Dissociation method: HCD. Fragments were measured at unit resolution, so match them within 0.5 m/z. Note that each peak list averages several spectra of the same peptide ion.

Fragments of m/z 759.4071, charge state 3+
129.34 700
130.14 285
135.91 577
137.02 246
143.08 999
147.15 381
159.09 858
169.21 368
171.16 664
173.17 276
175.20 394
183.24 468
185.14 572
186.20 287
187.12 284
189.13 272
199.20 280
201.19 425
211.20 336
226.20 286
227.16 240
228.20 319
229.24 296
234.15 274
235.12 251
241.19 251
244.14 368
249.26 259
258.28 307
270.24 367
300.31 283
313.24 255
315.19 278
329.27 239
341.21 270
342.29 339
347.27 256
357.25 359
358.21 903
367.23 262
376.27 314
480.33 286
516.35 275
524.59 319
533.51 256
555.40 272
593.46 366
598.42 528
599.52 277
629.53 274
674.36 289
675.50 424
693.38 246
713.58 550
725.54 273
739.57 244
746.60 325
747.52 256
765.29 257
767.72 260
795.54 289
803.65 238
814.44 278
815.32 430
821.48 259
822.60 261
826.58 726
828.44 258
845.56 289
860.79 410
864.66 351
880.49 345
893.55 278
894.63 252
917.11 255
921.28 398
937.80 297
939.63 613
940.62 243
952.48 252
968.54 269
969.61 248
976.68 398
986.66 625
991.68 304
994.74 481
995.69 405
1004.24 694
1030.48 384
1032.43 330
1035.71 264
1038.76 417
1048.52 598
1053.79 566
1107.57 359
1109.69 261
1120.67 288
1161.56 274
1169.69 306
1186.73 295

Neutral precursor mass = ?
2275.199 Da, the result of (m/z minus 1.00728) times 3.

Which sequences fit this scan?
- AVVSSLGEHNLMVILDNHLSK (confident)

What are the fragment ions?
* 147.15 = y1
* 171.16 = b2
* 234.15 = y2
* 270.24 = b3
* 347.27 = y3
* 357.25 = b4
* 555.40 = y14 3+
* 598.42 = y5
* 599.52 = y5 13C
* 713.58 = y6
* 725.54 = b8-H2O
* 767.72 = y13 2+
* 826.58 = y7
* 860.79 = y15 2+
* 880.49 = b9
* 917.11 = y16 2+
* 939.63 = y8
* 940.62 = y8 13C
* 1004.24 = y18 2+
* 1038.76 = y9
* 1053.79 = y19 2+
* 1169.69 = y10

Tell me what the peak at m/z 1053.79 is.
The identity of the m/z 1053.79 peak is y19 2+: the last 19 residues (VSSLGEHNLMVILDNHLSK), charge 2+.